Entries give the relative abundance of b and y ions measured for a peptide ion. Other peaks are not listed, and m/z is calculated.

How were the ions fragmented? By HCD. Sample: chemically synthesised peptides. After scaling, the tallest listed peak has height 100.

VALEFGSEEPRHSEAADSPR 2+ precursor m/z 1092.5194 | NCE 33
175.119 6 y1
272.172 14 y2
284.197 4 b3
359.204 100 y3
611.800 61 y11²⁺
616.305 15 y6
676.321 13 y12²⁺
886.403 27 y16²⁺
962.447 5 b9
969.438 15 y9
1215.600 6 b11
1222.592 15 y11
1825.835 17 b17

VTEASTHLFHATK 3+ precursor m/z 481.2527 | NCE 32
147.113 19 y1
201.123 29 b2
248.160 20 y2
319.198 15 y3
330.166 1 b3
427.238 11 y7²⁺
456.257 14 y4
477.761 12 y8²⁺
521.277 21 y9²⁺
556.796 51 y10²⁺
603.325 26 y5
621.317 69 y11²⁺
671.841 100 y12²⁺
716.409 15 y6
853.468 12 y7
954.516 5 y8
1041.548 6 y9
1112.585 7 y10

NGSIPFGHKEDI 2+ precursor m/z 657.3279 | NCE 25
132.102 2 y1
172.072 7 b2
259.104 22 b3
372.188 7 b4
471.738 20 y8²⁺
504.266 6 y4
534.267 6 b10²⁺
591.781 8 b11²⁺
600.306 8 y11²⁺
845.415 4 y7
942.468 100 y8
1142.584 4 y10

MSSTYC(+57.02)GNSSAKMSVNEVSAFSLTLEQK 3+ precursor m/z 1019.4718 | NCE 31
147.113 13 y1
219.080 21 b2
275.171 28 y2
404.214 16 y3
517.298 30 y4
570.223 11 b5
618.346 43 y5
731.430 26 y6
818.462 49 y7
955.998 14 y17²⁺
965.530 49 y8
1036.567 35 y9
1123.599 100 y10
1164.081 12 y22²⁺
1222.668 34 y11
1244.096 17 y23²⁺
1351.710 23 y12
1465.753 28 y13
1651.854 14 y15

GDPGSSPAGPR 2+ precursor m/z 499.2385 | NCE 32
173.056 3 b2
175.119 2 y1
249.145 3 y5²⁺
270.108 1 b3
272.172 1 y2
327.130 2 b4
329.193 4 y3
400.230 3 y4
413.214 100 y9²⁺
414.162 3 b5
470.728 1 y10²⁺
497.283 40 y5
501.194 2 b6
584.315 16 y6
671.347 21 y7
728.369 39 y8
825.421 11 y9

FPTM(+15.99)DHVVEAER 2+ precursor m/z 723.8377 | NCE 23
175.119 24 y1
245.128 6 b2
346.176 6 b3
375.199 28 y3
493.212 4 b4
504.241 20 y4
551.253 5 y9²⁺
601.777 77 y10²⁺
603.310 31 y5
608.238 26 b5
650.304 100 y11²⁺
702.378 20 y6
745.297 5 b6
839.437 42 y7
844.366 15 b7
943.434 7 b8
954.464 17 y8
1072.477 11 b9
1101.499 6 y9
1202.547 20 y10
1272.557 13 b11

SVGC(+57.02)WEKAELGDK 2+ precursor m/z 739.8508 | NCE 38
147.113 100 y1
187.108 66 b2
244.129 17 b3
262.140 17 y2
319.161 42 y3
432.245 24 y4
561.288 13 y5
632.325 48 y6
760.420 19 y7
889.463 56 y8
1075.542 21 y9

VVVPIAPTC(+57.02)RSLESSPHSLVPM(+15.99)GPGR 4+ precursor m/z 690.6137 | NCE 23
175.119 1 y1
199.144 45 b2
298.213 15 b3
315.655 2 y6²⁺
533.777 1 y10²⁺
582.303 2 y11²⁺
590.829 1 b11²⁺
608.312 1 y17³⁺
625.819 1 y12²⁺
630.303 11 y6
669.335 2 y13²⁺
695.339 1 y19³⁺
727.690 10 y20³⁺
729.371 2 y7
733.856 1 y14²⁺
751.369 11 y21³⁺
789.063 6 y22³⁺
790.398 2 y15²⁺
821.414 100 y23³⁺
842.455 2 y8
847.451 1 b16²⁺
854.437 17 y24³⁺
887.460 1 y25³⁺
929.487 3 y9
1091.031 1 y20²⁺
1126.549 1 y21²⁺

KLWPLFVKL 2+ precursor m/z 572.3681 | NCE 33
132.102 7 y1
242.186 24 b2
260.197 88 y2
310.213 1 y5²⁺
319.705 1 b5²⁺
358.739 4 y6²⁺
359.265 17 y3
393.239 2 b6²⁺
428.266 60 b3
451.779 5 y7²⁺
506.334 22 y4
525.318 5 b4
619.418 9 y5
638.402 24 b5
716.471 100 y6
785.471 49 b6
884.539 72 b7
902.550 81 y7
1012.634 3 b8
1015.634 18 y8

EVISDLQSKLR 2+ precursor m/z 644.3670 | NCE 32
175.119 14 y1
229.118 46 b2
288.203 8 y2
342.202 7 b3
372.740 7 y6²⁺
416.298 4 y3
429.234 2 b4
430.253 6 y7²⁺
473.769 25 y8²⁺
503.330 21 y4
530.311 38 y9²⁺
544.261 4 b5
579.846 5 y10²⁺
631.389 23 y5
744.473 31 y6
859.500 32 y7
946.532 100 y8
1059.616 52 y9
1113.615 2 b10

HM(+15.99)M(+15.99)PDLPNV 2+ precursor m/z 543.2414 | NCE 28
118.086 6 y1
232.129 6 y2
285.102 3 b2
322.612 13 b5²⁺
329.182 45 y3
379.154 3 b6²⁺
427.680 2 b7²⁺
432.137 7 b3
442.266 2 y4
644.217 22 b5
757.301 100 b6
968.396 8 b8